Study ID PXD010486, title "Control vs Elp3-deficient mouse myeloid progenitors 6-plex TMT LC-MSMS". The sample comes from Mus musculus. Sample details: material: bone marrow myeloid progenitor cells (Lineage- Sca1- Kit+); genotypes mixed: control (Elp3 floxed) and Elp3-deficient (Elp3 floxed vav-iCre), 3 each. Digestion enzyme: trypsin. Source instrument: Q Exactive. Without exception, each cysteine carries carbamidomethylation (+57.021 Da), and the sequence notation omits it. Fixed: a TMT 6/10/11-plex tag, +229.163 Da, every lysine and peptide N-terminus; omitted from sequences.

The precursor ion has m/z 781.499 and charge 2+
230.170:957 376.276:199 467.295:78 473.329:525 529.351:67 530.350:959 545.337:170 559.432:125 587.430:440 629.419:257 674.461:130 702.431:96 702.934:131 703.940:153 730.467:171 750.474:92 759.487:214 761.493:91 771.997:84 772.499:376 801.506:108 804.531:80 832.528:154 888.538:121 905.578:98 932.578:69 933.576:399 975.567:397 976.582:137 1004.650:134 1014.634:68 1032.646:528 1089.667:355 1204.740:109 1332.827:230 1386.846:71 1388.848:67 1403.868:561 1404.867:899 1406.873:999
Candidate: KSSATVGPK
ID confidence: 99%
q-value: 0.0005; Species: Mus musculus; Residues the ladder does not order: none
Annotated peaks: 230.170 intact tag | 376.276 y1 | 467.295 b5++ | 473.329 y2 | 530.350 y3 | 545.337 b7++ | 559.432 a1 | 587.430 b1 | 629.419 y4 | 674.461 b2 | 730.467 y5 | 761.493 b3 | 772.499 precursor-H2O++ | 801.506 y6 | 804.531 a4 | 832.528 b4 | 888.538 y7 | 905.578 a5 | 933.576 b5 | 975.567 y8 | 1004.650 a6 | 1014.634 b6-H2O | 1032.646 b6 | 1089.667 b7